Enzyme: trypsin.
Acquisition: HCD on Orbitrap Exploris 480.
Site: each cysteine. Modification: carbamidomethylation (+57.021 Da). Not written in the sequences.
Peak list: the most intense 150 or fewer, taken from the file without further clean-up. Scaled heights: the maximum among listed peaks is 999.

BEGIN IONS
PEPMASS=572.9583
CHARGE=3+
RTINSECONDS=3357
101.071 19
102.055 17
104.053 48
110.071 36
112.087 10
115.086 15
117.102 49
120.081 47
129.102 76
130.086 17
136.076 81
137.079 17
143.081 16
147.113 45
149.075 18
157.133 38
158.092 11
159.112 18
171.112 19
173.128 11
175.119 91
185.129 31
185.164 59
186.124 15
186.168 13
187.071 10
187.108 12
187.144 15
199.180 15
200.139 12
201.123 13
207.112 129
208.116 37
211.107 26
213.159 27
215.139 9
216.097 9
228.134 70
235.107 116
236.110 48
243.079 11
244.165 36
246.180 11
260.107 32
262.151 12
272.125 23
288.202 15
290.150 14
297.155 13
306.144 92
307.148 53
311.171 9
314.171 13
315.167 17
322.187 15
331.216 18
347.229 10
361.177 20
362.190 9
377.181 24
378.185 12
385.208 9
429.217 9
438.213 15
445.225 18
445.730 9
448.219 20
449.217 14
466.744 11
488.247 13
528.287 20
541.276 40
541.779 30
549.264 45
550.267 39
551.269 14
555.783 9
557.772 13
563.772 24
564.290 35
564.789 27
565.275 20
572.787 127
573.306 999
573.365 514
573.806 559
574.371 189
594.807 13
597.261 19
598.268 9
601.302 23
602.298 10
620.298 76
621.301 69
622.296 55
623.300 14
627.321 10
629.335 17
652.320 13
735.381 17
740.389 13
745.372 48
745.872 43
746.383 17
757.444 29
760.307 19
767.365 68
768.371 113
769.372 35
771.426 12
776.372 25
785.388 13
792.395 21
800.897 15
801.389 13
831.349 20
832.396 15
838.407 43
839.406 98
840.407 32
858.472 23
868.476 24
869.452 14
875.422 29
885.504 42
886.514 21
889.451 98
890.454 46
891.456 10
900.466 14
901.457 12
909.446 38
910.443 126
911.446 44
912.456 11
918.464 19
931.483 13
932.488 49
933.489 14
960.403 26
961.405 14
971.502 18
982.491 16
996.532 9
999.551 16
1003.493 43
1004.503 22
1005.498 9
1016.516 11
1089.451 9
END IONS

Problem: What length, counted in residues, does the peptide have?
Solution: 16 residues long.

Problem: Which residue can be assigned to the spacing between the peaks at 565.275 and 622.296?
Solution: It works out to 57.021, which fits glycine (G) (residue mass 57.021).

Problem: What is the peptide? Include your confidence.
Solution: VQSVDGKNPGLGNEFR, 0.99

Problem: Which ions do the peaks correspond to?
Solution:
101.071  imm. Q
102.055  imm. E
112.087  imm. R-NH3
120.081  imm. F
158.092  y1-NH3
175.119  y1
200.139  a2
211.107  b2-NH3
228.134  b2
272.125  internal VDG
297.155  b3-H2O
315.167  b3
322.187  y2
445.225  y8++
445.730  y8++ M+1
565.275  y4
594.807  y11++
622.296  y5
623.300  y5 M+1
652.320  y12++
735.381  y6
745.372  y14++
745.872  y14++ M+1
792.395  y7
800.897  y15-NH3++
889.451  y8
890.454  y8 M+1
891.456  y8 M+2
982.491  b10
1003.493  y9
1004.503  y9 M+1
1005.498  y9 M+2
Another precursor seems to contribute: AYAAFATSADR [z=2] - b2 235.107, b3 306.144, b4 377.181, y5 549.264, y6 620.298, y7 767.365, y8 838.407, y9 909.446